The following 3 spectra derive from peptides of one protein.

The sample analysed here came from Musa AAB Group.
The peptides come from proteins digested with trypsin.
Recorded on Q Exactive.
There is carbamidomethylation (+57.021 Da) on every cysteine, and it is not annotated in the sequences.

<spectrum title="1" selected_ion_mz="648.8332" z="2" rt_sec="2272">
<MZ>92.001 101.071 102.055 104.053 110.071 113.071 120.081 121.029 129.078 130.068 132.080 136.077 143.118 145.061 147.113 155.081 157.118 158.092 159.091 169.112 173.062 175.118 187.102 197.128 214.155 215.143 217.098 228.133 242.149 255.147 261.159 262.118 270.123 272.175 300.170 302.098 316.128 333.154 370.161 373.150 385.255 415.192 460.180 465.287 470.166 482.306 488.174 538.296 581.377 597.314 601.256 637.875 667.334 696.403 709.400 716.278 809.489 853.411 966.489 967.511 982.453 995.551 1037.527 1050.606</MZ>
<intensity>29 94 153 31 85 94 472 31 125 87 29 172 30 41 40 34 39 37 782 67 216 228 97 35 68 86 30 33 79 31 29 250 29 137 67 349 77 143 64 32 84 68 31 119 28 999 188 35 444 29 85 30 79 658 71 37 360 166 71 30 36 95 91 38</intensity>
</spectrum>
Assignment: DGEWLDVPPIR - 0.99
Peak identities:
- 482.306: y4
- 159.091: Imm-W
- 696.403: y6
- 581.377: y5
- 809.489: y7
- 302.098: b3
- 175.118: y1
- 488.174: b4
- 102.055: Imm-E
- 272.175: WL-CO internal
- 465.287: y4-NH3
- 995.551: y8
- 601.256: b5
- 385.255: y3
- 316.128: EW internal
- 300.170: WL internal
- 145.061: a2
- 158.092: y1-NH3
- 716.278: b6
- 197.128: VP internal
- 373.150: GEW internal
- 460.180: a4
- 470.166: b4-H2O

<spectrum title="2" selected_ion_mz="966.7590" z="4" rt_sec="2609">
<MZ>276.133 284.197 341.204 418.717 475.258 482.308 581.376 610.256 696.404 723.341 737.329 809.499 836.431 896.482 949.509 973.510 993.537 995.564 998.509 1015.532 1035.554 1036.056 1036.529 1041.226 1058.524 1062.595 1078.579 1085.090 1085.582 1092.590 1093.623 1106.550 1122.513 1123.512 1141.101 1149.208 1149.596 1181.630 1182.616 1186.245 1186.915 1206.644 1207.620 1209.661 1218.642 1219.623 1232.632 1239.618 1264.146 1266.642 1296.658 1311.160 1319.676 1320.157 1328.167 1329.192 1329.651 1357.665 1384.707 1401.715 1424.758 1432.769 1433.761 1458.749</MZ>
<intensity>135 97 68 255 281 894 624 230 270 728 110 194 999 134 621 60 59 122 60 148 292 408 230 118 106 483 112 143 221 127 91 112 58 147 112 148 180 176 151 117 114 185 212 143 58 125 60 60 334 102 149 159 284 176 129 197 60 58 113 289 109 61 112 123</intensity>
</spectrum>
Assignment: AHTDAGGIILLFQDDQVSGLQFLKDGEWLDVPPIR - 0.99
Peak identities:
- 836.431: b9
- 482.308: y4
- 723.341: b8
- 581.376: y5
- 949.509: b10
- 1062.595: b11
- 1036.056: y18++ isotope
- 1264.146: y22++
- 1035.554: y18++
- 1401.715: y24++
- 475.258: b10++
- 696.404: y6
- 418.717: b9++
- 610.256: b7
- 1085.582: y28+++
- 1181.630: y10
- 1296.658: y11
- 1209.661: b12
- 1085.090: y19++
- 276.133: FQ internal
- 1328.167: y23++
- 995.564: y8
- 1424.758: y12
- 284.197: GII internal

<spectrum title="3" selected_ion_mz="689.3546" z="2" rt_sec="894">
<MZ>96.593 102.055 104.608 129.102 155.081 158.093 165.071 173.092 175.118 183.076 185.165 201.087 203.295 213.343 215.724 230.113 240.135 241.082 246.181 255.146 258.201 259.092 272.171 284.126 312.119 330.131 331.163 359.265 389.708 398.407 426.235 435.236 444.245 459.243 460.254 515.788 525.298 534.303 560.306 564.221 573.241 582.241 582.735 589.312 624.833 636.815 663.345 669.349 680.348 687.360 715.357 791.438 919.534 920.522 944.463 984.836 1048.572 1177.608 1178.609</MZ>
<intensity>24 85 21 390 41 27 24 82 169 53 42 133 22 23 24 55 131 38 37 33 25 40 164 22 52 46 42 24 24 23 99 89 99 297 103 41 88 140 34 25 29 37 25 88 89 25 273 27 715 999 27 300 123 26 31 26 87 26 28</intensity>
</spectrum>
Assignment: EAEEKKEVYPR - 0.99
Peak identities:
- 680.348: precursor-H2O++
- 791.438: y6
- 663.345: y5
- 175.118: y1
- 272.171: y2
- 534.303: y4
- 201.087: b2
- 919.534: y7
- 435.236: y3
- 624.833: y10++
- 589.312: y9++
- 1048.572: y8
- 102.055: a1
- 173.092: a2
- 183.076: b2-H2O
- 312.119: b3-H2O
- 330.131: b3
- 515.788: y8-H2O++
- 259.092: EE internal
- 241.082: EE-H2O internal
- 255.146: y2-NH3
- 1178.609: y9 isotope
- 158.093: y1-NH3
- 715.357: b6
- 1177.608: y9

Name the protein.
aminocyclopropanecarboxylate oxidase (A0A1L2FNE0).

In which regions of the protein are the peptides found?
AHTDAGGIILLFQDDQVSGLQFLKDGEWLDVPPIR (176-210), DGEWLDVPPIR (200-210), EAEEKKEVYPR (269-279).

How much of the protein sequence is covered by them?
14% of the sequence (46 out of 318 residues).